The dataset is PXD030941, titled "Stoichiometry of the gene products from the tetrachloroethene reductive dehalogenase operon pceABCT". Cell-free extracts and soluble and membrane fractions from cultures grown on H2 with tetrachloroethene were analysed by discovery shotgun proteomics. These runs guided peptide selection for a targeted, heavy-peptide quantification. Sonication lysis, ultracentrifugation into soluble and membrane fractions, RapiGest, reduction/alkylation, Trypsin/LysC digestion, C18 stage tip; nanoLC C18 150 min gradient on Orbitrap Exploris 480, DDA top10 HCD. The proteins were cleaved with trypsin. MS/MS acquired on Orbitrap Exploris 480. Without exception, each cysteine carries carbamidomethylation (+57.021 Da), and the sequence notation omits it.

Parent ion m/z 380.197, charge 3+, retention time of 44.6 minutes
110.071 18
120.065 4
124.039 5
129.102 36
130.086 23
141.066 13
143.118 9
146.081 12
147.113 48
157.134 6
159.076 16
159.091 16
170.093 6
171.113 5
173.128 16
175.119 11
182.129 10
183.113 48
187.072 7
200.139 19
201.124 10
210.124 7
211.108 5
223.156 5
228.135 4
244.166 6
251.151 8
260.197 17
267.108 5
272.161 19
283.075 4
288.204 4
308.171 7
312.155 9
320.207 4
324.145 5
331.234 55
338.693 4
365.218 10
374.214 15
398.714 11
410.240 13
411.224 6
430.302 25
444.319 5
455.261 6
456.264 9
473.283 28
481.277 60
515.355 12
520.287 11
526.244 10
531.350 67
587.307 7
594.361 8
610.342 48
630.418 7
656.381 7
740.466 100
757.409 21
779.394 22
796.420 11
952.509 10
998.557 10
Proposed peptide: GEGVWHVAQR
Confidence: 0.99
Close rivals: none close
Mods: none
Theoretical neutral mass: 1137.5679 Da
Share of listed intensity explained: 21%
Cleavages seen: 6 of 9
Measured neutral mass: 1137.569 Da
Peptide ends: one end was not made by the enzyme
Order not shown by the fragments: G1-E2, G3-V4, A8-Q9
Interpreted peaks:
110.071 Imm-H
159.076 a2
159.091 Imm-W
175.119 y1
187.072 b2
308.171 HVA internal
374.214 y3
398.714 y6^2
473.283 y4
610.342 y5
779.394 y6-NH3
796.420 y6
952.509 y8